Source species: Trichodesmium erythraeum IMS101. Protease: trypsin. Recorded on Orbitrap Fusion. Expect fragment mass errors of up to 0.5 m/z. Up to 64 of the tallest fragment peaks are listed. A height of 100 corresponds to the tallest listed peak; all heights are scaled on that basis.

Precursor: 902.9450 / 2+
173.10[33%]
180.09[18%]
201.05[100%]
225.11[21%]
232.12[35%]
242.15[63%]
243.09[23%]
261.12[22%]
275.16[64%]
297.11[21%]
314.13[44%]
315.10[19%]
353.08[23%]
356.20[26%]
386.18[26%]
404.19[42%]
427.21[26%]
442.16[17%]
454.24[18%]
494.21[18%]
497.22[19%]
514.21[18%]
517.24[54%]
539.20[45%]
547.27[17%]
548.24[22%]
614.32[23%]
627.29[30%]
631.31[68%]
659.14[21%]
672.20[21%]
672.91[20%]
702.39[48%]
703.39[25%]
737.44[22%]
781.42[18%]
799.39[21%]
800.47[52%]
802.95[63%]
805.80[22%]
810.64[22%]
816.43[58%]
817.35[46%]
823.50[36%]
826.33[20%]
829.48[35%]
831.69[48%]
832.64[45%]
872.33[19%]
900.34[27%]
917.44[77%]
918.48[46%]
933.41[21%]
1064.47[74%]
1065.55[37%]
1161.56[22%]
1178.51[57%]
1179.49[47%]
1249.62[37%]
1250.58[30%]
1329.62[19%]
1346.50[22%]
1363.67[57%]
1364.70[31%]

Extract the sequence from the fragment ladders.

Precursor at m/z 902.9450 and 2+, hence neutral mass 1803.875 Da.

Take water plus a proton (19.018) as the start and read the y series from the C-terminus:
y 275.16: +256.14 = tentatively K/Q + K/Q
y 404.19: +129.03 = E
y 517.24: +113.05 = L/I
y 631.31: +114.07 = N
y 702.39: +71.08 = A
y 816.43: +114.04 = N
y 917.44: +101.01 = T
y 1064.47: +147.03 = F
y 1178.51: +114.04 = N
y 1249.62: +71.11 = A
y 1363.67: +114.05 = N
Taking the last y ion from MH+ leaves 441.21 = an unresolved gap

b ladder as read from the N-terminus, with a proton (1.007) as the base:
b2 201.05: +200.04 = a gap, perhaps A + E, or L/I + S, or T + V
b3 314.13: +113.08 = L/I
b4 442.16: +128.03 = K/Q
b6 627.29: +185.13 = a gap, perhaps A + N, or G + K/Q

These singly charged ions give only part of the sequence: {200.04}L(K/Q)NANFTNANLE{256.14}. I and L are not distinguished.

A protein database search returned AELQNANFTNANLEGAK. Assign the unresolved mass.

Gap 200.04 -> AE (200.080)
Gap 256.14 -> GAK (256.154)
The whole peptide comes to 1803.875 Da, against 1803.875 measured.

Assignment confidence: 99%
Annotated peaks: 173.10 is a2; 201.05 is b2; 275.16 is y3; 297.11 is b3-NH3; 314.13 is b3; 386.18 is y4-H2O; 404.19 is y4; 442.16 is b4; 517.24 is y5; 539.20 is b5-NH3; 614.32 is y6-NH3; 627.29 is b6; 631.31 is y6; 702.39 is y7; 703.39 is y7 M+1; 737.44 is y14-H2O²⁺; 799.39 is y8-NH3; 802.95 is y15²⁺; 816.43 is y8; 900.34 is y9-NH3; 917.44 is y9; 918.48 is y9 M+1; 1064.47 is y10; 1065.55 is y10 M+1; 1161.56 is y11-NH3; 1178.51 is y11; 1179.49 is y11 M+1; 1249.62 is y12; 1250.58 is y12 M+1; 1363.67 is y13; 1364.70 is y13 M+1